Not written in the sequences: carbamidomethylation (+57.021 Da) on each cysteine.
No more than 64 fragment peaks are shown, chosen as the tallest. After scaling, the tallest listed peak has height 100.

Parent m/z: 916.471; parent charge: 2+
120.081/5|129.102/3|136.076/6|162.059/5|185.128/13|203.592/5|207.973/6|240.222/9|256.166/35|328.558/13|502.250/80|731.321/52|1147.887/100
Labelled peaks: 129.10 y(1)-H2O | 136.08 Y immonium | 185.13 b(2) | 256.17 b(3) | 502.25 y(4) | 731.32 y(6)
Potential peptides:
1. IAALYEEVLVNDPEEK (90%)
Formula: C82H130N18O29 | Monoisotopic mass: 1830.9251 Da | Matched intensity: 57% | Bonds covered: 4 of 15 | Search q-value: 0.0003 | Stretches of unproven order: I1-A2, L4-V10, N11-D12, P13-K16

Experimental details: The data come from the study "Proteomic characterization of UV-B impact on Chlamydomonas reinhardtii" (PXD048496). Organism(s): Chlamydomonas reinhardtii. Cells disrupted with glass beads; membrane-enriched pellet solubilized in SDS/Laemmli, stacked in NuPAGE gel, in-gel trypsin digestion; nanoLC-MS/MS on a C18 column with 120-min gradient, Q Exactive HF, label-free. The digest was prepared with trypsin. The measurements were made on Q Exactive HF.